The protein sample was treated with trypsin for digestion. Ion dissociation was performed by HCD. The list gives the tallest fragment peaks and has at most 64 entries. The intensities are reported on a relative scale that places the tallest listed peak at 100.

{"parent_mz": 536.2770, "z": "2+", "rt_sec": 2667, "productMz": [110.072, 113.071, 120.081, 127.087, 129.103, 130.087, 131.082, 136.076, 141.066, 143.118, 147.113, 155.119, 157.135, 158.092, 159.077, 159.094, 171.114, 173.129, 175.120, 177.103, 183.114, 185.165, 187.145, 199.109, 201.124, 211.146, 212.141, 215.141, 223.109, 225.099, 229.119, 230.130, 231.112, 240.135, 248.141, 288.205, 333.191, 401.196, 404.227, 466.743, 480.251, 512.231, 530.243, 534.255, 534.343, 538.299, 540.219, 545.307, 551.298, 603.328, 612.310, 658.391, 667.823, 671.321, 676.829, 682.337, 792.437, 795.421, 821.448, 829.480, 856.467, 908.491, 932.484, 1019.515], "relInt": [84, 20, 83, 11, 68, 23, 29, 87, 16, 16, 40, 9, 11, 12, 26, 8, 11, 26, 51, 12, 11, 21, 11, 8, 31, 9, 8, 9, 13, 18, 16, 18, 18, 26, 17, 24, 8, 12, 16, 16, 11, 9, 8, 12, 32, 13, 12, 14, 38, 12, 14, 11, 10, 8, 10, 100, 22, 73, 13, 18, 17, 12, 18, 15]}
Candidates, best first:
1) YSYLDVVGR (confidence 90%)
PTMs: none
Elemental formula: C49H74N12O15
Backbone bonds with an ion: 5 of 8
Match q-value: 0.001
Residues the ladder does not order: D5-G8
Interpreted peaks: 136.08 (immonium Y), 158.09 (y(1)-NH3), 175.12 (y(1)), 223.11 (a(2)), 545.31 (y(5)), 658.39 (y(6)), 821.45 (y(7)), 908.49 (y(8))